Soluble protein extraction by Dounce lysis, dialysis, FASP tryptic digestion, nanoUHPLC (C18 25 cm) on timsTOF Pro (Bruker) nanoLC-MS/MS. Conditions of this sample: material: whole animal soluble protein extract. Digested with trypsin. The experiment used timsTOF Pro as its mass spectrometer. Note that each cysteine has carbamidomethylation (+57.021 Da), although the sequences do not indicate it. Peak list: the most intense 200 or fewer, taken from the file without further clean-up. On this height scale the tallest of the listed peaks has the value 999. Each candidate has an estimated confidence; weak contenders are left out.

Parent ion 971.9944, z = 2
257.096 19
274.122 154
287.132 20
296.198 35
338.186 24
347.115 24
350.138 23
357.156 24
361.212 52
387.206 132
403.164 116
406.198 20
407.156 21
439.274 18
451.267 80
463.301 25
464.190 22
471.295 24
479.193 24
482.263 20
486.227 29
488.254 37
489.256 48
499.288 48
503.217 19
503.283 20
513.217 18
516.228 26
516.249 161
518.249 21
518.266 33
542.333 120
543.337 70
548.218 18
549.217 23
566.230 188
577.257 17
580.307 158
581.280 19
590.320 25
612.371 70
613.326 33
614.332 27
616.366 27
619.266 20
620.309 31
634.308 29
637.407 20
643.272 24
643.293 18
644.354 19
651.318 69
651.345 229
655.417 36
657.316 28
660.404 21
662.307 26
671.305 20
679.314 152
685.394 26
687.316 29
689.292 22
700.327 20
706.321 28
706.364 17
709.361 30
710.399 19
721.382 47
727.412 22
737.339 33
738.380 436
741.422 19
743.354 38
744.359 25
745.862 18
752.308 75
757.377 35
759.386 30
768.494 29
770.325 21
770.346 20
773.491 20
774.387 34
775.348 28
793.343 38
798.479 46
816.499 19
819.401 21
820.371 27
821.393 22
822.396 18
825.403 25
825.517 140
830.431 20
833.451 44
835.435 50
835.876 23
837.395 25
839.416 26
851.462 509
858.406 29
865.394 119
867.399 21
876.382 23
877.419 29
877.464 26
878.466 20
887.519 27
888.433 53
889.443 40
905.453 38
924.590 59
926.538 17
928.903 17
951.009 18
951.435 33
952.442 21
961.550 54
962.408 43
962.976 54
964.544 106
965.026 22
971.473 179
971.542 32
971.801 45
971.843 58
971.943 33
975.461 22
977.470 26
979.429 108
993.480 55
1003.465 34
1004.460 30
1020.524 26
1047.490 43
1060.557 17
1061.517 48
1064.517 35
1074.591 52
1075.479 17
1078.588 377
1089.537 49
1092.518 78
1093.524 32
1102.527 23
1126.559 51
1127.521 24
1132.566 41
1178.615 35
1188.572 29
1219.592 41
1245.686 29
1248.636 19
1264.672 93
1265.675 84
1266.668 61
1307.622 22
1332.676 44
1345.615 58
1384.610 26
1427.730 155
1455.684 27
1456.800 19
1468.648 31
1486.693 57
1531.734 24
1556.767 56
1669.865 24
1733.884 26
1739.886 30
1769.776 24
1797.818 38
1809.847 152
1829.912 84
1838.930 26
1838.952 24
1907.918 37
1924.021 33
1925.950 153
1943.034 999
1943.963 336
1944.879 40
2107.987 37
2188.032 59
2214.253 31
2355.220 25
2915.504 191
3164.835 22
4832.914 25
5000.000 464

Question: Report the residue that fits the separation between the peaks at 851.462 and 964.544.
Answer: With a residue mass of 113.084, leucine or isoleucine (L/I) matches the gap of 113.082.

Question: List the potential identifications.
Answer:
* ICLEYWNILSAELYR (prob. 99%)

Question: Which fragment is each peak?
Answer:
338.186,y2
451.267,y3
580.307,y4
651.345,y5
738.380,y6
851.462,y7
964.544,y8
1078.588,y9
1264.672,y10
1427.730,y11
1556.767,y12
1669.865,y13
835.435,y13++
1829.912,y14
274.122,b2
387.206,b3
516.249,b4
679.314,b5
865.394,b6
979.429,b7
1092.518,b8
833.451,y7-H2O
962.408,b7-NH3
1075.479,b8-NH3
1188.572,b9-NH3
488.254,a4
651.318,a5
837.395,a6
951.435,a7
1064.517,a8
962.976,precursor-H2O++
403.164,internal-CLE
406.198,internal-LEY
464.190,internal-YWN
479.193,internal-EYW
566.230,internal-CLEY
952.442,a7 iso1
1093.524,b8 iso1
1265.675,y10 iso1
1266.668,y10 iso2
Probably mixed in: GLYHGVDNFVNEASFM(+15.99)GMVGLLPGLAGK [z=3] - y6 542.333, y7 655.417, y8 768.494, y9 825.517, y10 924.590, b9 1003.465, b10 1102.527, b12 1345.615